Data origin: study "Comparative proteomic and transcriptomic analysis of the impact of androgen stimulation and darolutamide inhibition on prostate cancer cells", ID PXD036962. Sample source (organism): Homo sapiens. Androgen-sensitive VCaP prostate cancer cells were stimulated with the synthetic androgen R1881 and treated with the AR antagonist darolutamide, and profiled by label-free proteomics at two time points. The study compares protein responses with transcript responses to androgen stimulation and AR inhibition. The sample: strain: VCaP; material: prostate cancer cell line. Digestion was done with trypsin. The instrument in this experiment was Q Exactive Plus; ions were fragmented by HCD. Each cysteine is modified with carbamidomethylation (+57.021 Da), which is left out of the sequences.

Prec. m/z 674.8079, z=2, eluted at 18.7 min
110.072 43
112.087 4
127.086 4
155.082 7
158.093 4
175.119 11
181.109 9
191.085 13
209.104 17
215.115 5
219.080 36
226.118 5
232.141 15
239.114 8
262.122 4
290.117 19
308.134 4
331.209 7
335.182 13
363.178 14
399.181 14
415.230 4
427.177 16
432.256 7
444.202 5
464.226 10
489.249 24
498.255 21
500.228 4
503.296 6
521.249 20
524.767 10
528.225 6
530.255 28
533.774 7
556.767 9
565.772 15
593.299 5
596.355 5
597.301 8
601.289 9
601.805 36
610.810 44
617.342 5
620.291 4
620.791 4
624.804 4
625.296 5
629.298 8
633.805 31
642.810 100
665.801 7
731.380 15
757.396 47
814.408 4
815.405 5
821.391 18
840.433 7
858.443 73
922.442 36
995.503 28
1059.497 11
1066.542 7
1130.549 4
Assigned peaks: {"y1 +R": 175.119, "y2 +G": 232.141, "y3 +V": 331.209, "y4 +T": 432.256, "y5 +A": 503.296, "y6 +N": 617.342, "y8 +M[Oxidation]G": 821.391, "y9 +T": 922.442, "y10 +H": 1059.497, "y10^2": 530.255, "y11^2 +A": 565.772, "y12^2 +A": 601.289, "b2 +M[Oxidation]A": 219.080, "b3 +A": 290.117, "b4 +H": 427.177, "b5 +T": 528.225, "y1-NH3": 158.093, "y2-NH3": 215.115, "y4-NH3": 415.230, "y8-CH4SO": 757.396, "y9-CH4SO": 858.443, "y10-CH4SO": 995.503, "y10-CH4SO^2": 498.255, "y10-H2O^2": 521.249, "y11-CH4SO": 1066.542, "y11-CH4SO^2": 533.774, "y11-H2O^2": 556.767, "b2-CH4SO": 155.082, "b3-CH4SO": 226.118, "b4-CH4SO": 363.178, "b5-CH4SO": 464.226, "a2": 191.085, "a3": 262.122, "a4": 399.181, "a5": 500.228, "precursor-CH4SO^2": 642.810, "precursor-H2O^2": 665.801, "imm H": 110.072, "imm R-NH3": 112.087}
Suggested sequence: M[Oxidation]AAHTM[Oxidation]GNATVGR
Confidence: 0.99
Alternatives: -
Molecular formula: C52H89N19O19S2
Monoisotopic mass: 1347.6024 Da
Precursor mass error: -0.8 ppm
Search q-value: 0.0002
Protein match: Lamina-associated polypeptide 2, isoform alpha (TMPO, P42166)
Taxon: Homo sapiens
Measured neutral mass: 1347.601 Da
Residues whose order the peaks leave open: M6-G7